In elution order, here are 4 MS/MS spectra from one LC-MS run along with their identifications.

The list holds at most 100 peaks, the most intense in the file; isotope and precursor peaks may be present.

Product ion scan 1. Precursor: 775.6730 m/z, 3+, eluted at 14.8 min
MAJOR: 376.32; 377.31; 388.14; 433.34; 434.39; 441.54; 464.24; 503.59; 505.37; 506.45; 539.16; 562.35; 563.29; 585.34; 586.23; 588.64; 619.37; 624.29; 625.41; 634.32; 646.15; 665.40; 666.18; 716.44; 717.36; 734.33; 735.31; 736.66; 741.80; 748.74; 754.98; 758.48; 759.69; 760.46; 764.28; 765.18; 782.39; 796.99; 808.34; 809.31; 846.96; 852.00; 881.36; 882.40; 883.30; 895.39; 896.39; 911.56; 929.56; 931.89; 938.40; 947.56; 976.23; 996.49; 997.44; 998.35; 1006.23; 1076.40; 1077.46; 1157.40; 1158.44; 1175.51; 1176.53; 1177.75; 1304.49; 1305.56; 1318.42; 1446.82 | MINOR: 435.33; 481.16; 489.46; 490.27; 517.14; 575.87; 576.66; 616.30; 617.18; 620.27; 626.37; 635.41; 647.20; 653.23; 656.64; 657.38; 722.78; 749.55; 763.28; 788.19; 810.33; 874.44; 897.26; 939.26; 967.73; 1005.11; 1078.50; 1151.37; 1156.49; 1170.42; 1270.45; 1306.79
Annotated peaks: 376.32 [y1]; 433.34 [y2]; 562.35 [y3]; 619.37 [y4]; 734.33 [y5]; 881.36 [y6]; 505.37 [y7++]; 585.34 [y8++]; 665.40 [y9++]; 1005.11 [y15++]; 464.24 [b2]; 624.29 [b3]; 808.34 [b5]; 895.39 [b6]; 996.49 [b7]; 1156.49 [b8]; 722.78 [b10++]; 882.40 [b13++]; 377.31 [y1 isotope]; 434.39 [y2 isotope]; 620.27 [y4 isotope]; 625.41 [b3 isotope]; 896.39 [b6 isotope]; 997.44 [b7 isotope]
Possible identities: {"[TMT6plex]-SFC[Carbamidomethyl]PSSTC[Carbamidomethyl]C[Carbamidomethyl]QM[Oxidation]N[Deamidated]GEGK[TMT6plex]": "98%"}
Matched intensity: 30%
Taxon: Mus musculus
Order not fixed by the main ion series: P4-S5

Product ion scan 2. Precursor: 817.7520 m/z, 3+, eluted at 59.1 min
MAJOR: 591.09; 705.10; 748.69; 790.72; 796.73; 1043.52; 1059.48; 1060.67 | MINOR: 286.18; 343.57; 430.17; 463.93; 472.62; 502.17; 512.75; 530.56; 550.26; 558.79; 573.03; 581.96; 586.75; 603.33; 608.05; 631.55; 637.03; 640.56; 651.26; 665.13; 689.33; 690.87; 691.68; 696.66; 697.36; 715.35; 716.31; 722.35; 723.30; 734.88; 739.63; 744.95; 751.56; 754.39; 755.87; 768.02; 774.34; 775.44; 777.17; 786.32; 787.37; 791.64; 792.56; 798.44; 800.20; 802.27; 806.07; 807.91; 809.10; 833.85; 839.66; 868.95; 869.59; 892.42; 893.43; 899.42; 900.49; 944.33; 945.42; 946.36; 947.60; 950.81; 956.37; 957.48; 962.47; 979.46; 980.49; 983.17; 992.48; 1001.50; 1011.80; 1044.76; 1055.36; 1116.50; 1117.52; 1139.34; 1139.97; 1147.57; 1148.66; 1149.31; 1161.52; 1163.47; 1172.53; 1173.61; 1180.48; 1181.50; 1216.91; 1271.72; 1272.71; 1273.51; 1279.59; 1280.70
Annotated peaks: 715.35 [y5]; 786.32 [y6]; 956.37 [y8]; 1043.52 [y9]; 1180.48 [y10]; 591.09 [y10++]; 774.34 [b6]; 1059.48 [b8]; 1172.53 [b9]; 1271.72 [b10]; 705.10 [b11++]; 748.69 [b12++]; 868.95 [b15++]; 716.31 [y5 isotope]; 775.44 [b6 isotope]; 787.37 [y6 isotope]; 957.48 [y8 isotope]; 1060.67 [b8 isotope]; 1173.61 [b9 isotope]; 1181.50 [y10 isotope]
Possible identities: {"[TMT6plex]-ISGASEK[Acetyl]DIVHSGLAYTM[Oxidation]ER": "90%"}
Matched intensity: 33%
Taxon: Mus musculus
Order not fixed by the main ion series: I1-E6, K7-D8, G13-L14, Y16-R20

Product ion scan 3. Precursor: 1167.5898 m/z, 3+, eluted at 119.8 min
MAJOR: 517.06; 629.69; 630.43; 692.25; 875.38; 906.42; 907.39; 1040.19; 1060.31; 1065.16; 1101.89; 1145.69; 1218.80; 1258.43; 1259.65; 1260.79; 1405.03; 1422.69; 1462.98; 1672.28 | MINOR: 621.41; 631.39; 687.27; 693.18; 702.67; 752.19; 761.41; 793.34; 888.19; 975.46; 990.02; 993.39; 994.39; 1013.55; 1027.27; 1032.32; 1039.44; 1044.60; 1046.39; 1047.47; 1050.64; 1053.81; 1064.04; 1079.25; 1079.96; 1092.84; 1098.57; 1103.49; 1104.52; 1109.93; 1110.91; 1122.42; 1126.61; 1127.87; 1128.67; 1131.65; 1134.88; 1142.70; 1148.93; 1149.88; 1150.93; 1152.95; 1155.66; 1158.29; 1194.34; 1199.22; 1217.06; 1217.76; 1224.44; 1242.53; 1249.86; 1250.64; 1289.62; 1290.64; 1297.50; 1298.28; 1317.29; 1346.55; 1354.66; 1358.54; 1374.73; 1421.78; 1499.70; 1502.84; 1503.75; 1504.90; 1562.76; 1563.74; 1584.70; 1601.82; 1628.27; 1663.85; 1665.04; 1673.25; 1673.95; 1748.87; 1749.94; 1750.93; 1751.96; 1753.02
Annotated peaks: 1032.32 [y7]; 517.06 [y7++]; 1258.43 [y9]; 629.69 [y9++]; 1601.82 [y12]; 1748.87 [y13]; 1039.44 [y16++]; 1297.50 [y22++]; 692.25 [b4]; 793.34 [b5]; 906.42 [b6]; 993.39 [b7]; 1421.78 [b12]; 1562.76 [b25++]; 1584.70 [y12-NH3]; 1103.49 [b9-H2O]; 693.18 [b4 isotope]; 1104.52 [b9-H2O isotope]
Possible identities: {"[TMT6plex]-FTVDTISAGQGDVMVFVEDPEGNK[TMT6plex]EEAR with an M+2 precursor": "85%", "[TMT6plex]-FTVDTISAGQ[Deamidated]GDVMVFVEDPEGNK[TMT6plex]EEAR with an M+1 precursor": "10%"}
Matched intensity: 22%
Taxon: Mus musculus
Order not fixed by the main ion series: F1-D4, A8-D12, V13-V15, V17-D19, P20-E21, G22-E25, E26-R28

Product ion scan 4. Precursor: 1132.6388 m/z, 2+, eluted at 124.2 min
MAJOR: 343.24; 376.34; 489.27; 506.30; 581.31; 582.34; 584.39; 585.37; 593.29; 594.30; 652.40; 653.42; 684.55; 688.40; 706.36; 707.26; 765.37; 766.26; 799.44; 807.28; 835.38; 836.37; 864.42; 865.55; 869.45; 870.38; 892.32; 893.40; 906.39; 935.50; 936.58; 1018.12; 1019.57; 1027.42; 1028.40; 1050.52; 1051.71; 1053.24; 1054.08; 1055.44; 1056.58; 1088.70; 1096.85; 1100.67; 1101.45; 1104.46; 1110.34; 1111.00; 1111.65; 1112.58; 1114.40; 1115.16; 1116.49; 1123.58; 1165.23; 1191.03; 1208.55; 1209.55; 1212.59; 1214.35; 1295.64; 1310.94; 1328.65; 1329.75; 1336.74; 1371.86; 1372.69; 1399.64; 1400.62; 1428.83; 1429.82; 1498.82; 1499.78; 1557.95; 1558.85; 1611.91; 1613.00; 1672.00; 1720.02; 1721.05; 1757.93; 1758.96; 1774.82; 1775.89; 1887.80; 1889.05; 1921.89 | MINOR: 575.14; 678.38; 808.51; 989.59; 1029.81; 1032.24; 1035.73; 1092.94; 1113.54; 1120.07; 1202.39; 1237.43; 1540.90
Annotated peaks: 376.34 [y1]; 489.27 [y2]; 652.40 [y3]; 765.37 [y4]; 935.50 [y6]; 1050.52 [y7]; 1208.55 [y9]; 1371.86 [y10]; 1428.83 [y11]; 1557.95 [y12]; 1757.93 [y14]; 343.24 [b1]; 506.30 [b2]; 593.29 [b3]; 706.36 [b4]; 835.38 [b5]; 892.32 [b6]; 1055.44 [b7]; 1112.58 [b8]; 1328.65 [b10]; 1399.64 [b11]; 1498.82 [b12]; 1611.91 [b13]; 1774.82 [b14]; 1887.80 [b15]; 688.40 [b4-H2O]; 678.38 [a4]; 1027.42 [a7]; 864.42 [y5 or a6]; 594.30 [b3 isotope]; 653.42 [y3 isotope]; 707.26 [b4 isotope]; 766.26 [y4 isotope]; 1113.54 [b8 isotope]
Possible identities: {"[TMT6plex]-LYSLEGYGTDAVIYIK[TMT6plex] with an M+1 precursor": "99%"}
Matched intensity: 39%
Taxon: Mus musculus
Order not fixed by the main ion series: none

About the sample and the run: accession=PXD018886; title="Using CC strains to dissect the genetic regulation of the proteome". Species: Mus musculus. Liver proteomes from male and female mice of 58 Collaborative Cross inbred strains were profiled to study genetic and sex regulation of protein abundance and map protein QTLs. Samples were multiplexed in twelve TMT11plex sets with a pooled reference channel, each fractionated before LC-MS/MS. Sample details: material: liver; strain: Collaborative Cross inbred strains (mixed); mixed: 10 Collaborative Cross mice of both sexes plus pooled reference channel. Digest: trypsin. The instrument in this experiment was Orbitrap Fusion Lumos; ions were fragmented by CID. Low-resolution MS/MS; allow 0.5 m/z on fragment masses.